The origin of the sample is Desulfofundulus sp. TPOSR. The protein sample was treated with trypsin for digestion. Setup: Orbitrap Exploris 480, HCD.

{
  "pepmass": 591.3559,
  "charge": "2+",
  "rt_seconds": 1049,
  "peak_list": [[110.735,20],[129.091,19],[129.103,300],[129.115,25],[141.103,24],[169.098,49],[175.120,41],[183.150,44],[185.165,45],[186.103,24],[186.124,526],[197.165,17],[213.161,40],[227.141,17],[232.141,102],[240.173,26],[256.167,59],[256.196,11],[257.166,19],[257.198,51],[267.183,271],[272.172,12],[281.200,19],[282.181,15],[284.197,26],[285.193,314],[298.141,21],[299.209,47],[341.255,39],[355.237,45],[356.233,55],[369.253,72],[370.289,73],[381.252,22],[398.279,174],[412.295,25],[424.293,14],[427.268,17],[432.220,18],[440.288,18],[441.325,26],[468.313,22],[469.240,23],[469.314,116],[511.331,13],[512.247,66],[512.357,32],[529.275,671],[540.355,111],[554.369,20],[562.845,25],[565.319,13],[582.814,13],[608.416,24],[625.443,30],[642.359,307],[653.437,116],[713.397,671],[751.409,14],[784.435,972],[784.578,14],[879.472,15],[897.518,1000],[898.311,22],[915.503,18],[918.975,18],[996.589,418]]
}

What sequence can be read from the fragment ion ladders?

The precursor's neutral mass is 1180.697 Da, given m/z 591.3559 and charge 2+.

The y-ion series, read from the C-terminus, with a start of 19.018 (water plus a proton):
y1 175.120: +156.102 = R
y2 232.141: +57.021 = G
y4 432.220: +200.079 = maybe A + E, or C + P; order not shown
y5 529.275: +97.055 = P
y6 642.359: +113.084 = L/I
y7 713.397: +71.038 = A
y8 784.435: +71.038 = A
y9 897.518: +113.083 = L/I
y10 996.589: +99.071 = V
Final y -> MH+: 185.12 = maybe G + K; order not shown

We read the b series from the N-terminus, starting from a proton (1.007):
b2 186.124: +185.117 = maybe G + K; order not shown
b3 285.193: +99.069 = V
b4 398.279: +113.086 = L/I
b5 469.314: +71.035 = A
b6 540.355: +71.041 = A
b7 653.437: +113.082 = L/I

These singly charged ions give only part of the sequence: {185.117}VLAALP{200.079}GR. Any L could be I.

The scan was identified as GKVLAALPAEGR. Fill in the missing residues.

GK weighs 185.116, for the gap of 185.117.
AE weighs 200.080, for the gap of 200.079.
The whole peptide comes to 1180.693 Da, against 1180.697 measured.

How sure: near certain, 99%
Ions assigned: [(175.12, "y1"), (232.14, "y2"), (432.22, "y4"), (529.28, "y5"), (642.36, "y6"), (713.40, "y7"), (784.44, "y8"), (897.52, "y9"), (996.59, "y10"), (562.85, "y11 2+"), (186.12, "b2"), (285.19, "b3"), (398.28, "b4"), (469.31, "b5"), (540.36, "b6"), (653.44, "b7"), (512.25, "y5-NH3"), (169.10, "b2-NH3"), (267.18, "b3-H2O"), (381.25, "b4-NH3"), (257.20, "a3"), (512.36, "a6"), (625.44, "a7"), (185.17, "int(VL-CO)"), (213.16, "int(VL)"), (256.17, "int(LAA)"), (282.18, "int(ALP)"), (284.20, "int(VLA)"), (298.14, "int(PAE)"), (341.26, "int(KVL)"), (355.24, "int(VLAA)"), (369.25, "int(LAAL)"), (412.30, "int(KVLA)"), (129.12, "immonium R")]